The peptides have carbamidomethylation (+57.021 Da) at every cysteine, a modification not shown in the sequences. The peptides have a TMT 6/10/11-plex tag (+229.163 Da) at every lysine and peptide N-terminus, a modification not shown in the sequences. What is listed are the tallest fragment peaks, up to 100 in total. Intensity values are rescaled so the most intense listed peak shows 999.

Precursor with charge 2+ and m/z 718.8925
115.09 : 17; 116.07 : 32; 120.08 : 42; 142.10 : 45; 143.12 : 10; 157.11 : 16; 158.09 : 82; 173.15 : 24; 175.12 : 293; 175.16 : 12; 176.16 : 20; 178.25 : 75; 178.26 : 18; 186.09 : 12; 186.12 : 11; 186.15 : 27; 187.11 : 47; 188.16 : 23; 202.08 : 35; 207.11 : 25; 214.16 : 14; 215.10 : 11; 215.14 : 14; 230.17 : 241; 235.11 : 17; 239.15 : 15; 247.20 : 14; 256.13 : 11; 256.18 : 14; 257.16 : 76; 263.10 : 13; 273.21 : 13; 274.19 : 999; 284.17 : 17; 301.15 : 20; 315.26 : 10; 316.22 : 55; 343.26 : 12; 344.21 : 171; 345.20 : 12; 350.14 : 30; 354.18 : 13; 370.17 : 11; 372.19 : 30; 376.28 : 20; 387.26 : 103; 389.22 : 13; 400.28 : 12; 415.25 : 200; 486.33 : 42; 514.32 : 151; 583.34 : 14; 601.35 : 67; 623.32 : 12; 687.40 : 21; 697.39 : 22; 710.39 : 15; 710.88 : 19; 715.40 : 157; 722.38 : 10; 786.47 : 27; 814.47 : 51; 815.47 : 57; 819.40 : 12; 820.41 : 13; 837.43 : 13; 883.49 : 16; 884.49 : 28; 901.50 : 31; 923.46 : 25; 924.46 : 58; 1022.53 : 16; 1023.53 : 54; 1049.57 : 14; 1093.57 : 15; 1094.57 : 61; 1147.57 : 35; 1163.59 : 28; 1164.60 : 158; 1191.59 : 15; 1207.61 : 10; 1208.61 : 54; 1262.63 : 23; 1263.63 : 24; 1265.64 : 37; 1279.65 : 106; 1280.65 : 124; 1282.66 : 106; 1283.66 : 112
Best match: NAVSNVSFDVR, probability 0.99
Modifications: only the fixed ones; Molecular formula: C59[13C]4H102N17[15N]O20; Calculated monoisotopic mass: 1435.7622 Da; Mass error: +5.7 ppm; Explained intensity: 66%; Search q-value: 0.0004; Taxon: Desulfitobacterium hafniense
Interpreted peaks: 175.12 -> y1, 274.19 -> y2, 389.22 -> y3, 623.32 -> y5, 722.38 -> y6, 923.46 -> y8, 1022.53 -> y9, 1093.57 -> y10, 344.21 -> b1, 415.25 -> b2, 514.32 -> b3, 601.35 -> b4, 715.40 -> b5, 814.47 -> b6, 901.50 -> b7, 1163.59 -> b9, 157.11 -> y1-H2O, 158.09 -> y1-NH3, 256.18 -> y2-H2O, 257.16 -> y2-NH3, 372.19 -> y3-NH3, 819.40 -> y7-NH3, 583.34 -> b4-H2O, 697.39 -> b5-H2O, 883.49 -> b7-H2O, 316.22 -> a1, 387.26 -> a2, 486.33 -> a3, 687.40 -> a5, 786.47 -> a6, 187.11 -> int VS, 202.08 -> int SN, 207.11 -> int SF-CO, 215.10 -> int DV, 235.11 -> int SF, 263.10 -> int FD, 301.15 -> int VSN, 350.14 -> int SFD, 120.08 -> immonium F, 230.17 -> whole tag

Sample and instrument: The analysed material came from Desulfitobacterium hafniense DCB-2. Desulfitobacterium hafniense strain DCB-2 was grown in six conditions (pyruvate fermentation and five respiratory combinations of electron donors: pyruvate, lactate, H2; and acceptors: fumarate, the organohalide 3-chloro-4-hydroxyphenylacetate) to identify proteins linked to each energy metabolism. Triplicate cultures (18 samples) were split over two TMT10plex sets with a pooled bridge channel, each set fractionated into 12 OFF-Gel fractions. Recorded for this sample: strain: DCB-2; material: cells; extract: OFF-Gel peptide fraction; fraction: 06. The digestion used trypsin. Spectra were acquired by HCD fragmentation; the instrument was Orbitrap Fusion Lumos.